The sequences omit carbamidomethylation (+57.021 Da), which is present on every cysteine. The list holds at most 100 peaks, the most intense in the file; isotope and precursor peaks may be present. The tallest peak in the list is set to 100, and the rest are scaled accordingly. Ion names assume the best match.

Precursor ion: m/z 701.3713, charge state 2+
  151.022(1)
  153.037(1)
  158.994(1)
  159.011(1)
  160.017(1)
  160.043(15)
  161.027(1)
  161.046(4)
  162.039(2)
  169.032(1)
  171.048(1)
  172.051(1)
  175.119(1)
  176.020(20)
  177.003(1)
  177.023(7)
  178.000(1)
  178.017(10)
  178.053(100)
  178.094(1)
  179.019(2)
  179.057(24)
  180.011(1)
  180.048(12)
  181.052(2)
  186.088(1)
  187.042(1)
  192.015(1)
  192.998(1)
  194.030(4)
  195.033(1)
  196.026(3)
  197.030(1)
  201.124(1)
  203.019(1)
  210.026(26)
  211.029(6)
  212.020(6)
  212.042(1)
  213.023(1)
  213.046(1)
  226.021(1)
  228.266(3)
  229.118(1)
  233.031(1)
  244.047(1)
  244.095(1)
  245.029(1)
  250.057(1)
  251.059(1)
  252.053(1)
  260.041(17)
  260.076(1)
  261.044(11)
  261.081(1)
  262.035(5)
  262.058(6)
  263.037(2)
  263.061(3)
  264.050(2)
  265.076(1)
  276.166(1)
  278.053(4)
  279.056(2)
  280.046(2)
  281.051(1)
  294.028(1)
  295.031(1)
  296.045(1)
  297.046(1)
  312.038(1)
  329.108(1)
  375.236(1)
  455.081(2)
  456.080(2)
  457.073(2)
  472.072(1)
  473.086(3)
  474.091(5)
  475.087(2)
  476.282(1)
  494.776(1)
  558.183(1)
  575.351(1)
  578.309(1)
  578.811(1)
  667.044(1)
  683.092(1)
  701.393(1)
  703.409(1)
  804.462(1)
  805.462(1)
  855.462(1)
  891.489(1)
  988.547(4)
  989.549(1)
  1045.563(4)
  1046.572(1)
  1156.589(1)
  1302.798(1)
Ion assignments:
  175.119 y1
  201.124 a2
  229.118 b2
  276.166 y2
  375.236 y3
  476.282 y4
  494.776 y9^2
  575.351 y5
  578.309 y11-H2O^2
  578.811 y11-H2O^2 M+1
  703.409 y6
  804.462 y7
  805.462 y7 M+1
  891.489 y8
  988.547 y9
  989.549 y9 M+1
  1045.563 y10
  1046.572 y10 M+1
  1156.589 y11-NH3
Likeliest peptide: LDQGPSTQVTVTR (0.90)
Error: +1.5 ppm; Order not shown by the fragments: L1-D2

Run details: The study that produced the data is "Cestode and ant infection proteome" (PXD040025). The sample originates from Temnothorax nylanderi. Protease for the digest: trypsin. The instrument was Q Exactive HF, and the fragmentation method was HCD.